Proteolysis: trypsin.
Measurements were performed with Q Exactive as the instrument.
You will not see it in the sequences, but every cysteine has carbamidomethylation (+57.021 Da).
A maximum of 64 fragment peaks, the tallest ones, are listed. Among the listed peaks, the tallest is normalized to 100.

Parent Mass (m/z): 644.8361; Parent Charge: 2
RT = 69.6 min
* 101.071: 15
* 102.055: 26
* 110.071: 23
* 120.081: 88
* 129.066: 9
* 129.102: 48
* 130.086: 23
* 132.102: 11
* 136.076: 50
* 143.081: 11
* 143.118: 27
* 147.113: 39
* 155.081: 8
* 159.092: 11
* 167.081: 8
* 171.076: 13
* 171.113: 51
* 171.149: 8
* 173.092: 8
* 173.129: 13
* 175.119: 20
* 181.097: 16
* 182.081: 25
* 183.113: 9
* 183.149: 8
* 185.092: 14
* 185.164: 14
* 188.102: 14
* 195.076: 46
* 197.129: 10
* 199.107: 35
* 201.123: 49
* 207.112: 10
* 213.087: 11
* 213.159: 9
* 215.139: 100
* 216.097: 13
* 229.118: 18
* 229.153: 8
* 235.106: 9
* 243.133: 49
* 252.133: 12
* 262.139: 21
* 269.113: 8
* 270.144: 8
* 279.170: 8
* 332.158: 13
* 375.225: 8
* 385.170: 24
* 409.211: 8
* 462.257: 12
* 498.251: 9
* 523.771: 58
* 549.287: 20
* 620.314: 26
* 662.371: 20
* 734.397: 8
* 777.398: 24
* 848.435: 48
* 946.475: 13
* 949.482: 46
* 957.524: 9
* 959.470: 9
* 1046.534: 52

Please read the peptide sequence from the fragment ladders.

The precursor, m/z 644.8361 with charge state 2+, has neutral mass 1287.658 Da.

The y-ion series, read from the C-terminus, with a start of 19.018 (water plus a proton):
y1 147.113: +128.095 = K
y2 262.139: +115.026 = D
y3 375.225: +113.086 = L/I
y4 462.257: +87.032 = S
y5 549.287: +87.030 = S
y6 662.371: +113.084 = L/I
y7 777.398: +115.027 = D
y8 848.435: +71.037 = A
y9 949.482: +101.047 = T
y10 1046.534: +97.052 = P
From the last y ion to the whole peptide (MH+): 242.13 = tentatively E + L/I, or K + N, order unknown

Reading, N- to C-terminus: <242.13>PTADLSSLDK (unresolved stretches are given as masses). Each L may be isoleucine.

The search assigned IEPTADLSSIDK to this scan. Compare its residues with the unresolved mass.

242.13: IE, 242.127 by calculation
Whole peptide: calculated 1287.656 Da, measured 1287.658.

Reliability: almost certain, 99%
Peak assignments: y1 147.11 | y2 262.14 | y3 375.23 | y4 462.26 | y5 549.29 | y6 662.37 | y7 777.40 | y8 848.44 | y9 949.48 | y10 1046.53 | y10++ 523.77 | b2 243.13 | y1-H2O 129.10 | y1-NH3 130.09 | a2 215.14 | internal PTA-H2O 252.13 | internal PTA 270.14 | internal PTAD 385.17 | immonium E 102.06